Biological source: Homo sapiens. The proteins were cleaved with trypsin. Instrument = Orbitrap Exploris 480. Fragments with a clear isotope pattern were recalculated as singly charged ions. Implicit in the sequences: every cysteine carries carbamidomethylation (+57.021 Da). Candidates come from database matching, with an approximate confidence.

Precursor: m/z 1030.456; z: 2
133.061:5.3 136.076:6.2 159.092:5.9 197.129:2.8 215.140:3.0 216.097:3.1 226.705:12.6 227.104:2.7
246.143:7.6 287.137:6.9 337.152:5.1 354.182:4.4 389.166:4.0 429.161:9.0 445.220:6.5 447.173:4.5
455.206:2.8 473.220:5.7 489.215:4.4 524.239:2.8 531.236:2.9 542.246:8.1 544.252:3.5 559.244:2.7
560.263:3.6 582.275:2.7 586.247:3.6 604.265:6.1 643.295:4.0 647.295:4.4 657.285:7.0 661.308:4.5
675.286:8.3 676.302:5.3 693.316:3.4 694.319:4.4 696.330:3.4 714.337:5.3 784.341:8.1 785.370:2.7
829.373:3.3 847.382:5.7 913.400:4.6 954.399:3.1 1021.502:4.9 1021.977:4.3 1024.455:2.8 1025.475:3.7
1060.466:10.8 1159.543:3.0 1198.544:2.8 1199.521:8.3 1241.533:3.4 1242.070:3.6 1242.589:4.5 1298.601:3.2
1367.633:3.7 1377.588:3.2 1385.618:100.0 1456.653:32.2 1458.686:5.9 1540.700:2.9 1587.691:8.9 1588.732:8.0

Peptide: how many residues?
Residues: 19.

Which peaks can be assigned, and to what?
784.341 (y7); 913.400 (y8 +E); 1060.466 (y9 +F); 1159.543 (y10 +V); 1385.618 (y12 +PE); 693.316 (y12^2+); 1456.653 (y13 +A); 1587.691 (y14 +M); 216.097 (b3 +GSA); 287.137 (b4 +A); 473.220 (b5 +W); 604.265 (b6 +M); 675.286 (b7 +A); 1367.633 (y12-H2O); 455.206 (b5-H2O); 586.247 (b6-H2O); 657.285 (b7-H2O); 445.220 (a5); 647.295 (a7); 227.104 (internal PE); 389.166 (internal AWM); 136.076 (immonium Y); 159.092 (immonium W)

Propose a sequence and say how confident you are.
GSAAWMAPEVFEGSNYSEK
Confidence: very strong, 99%

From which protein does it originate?
Mitogen-activated protein kinase kinase kinase 7 (MAP3K7, O43318), residues 191 to 209.

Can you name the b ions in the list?
b3, b4, b5, b6 and b7.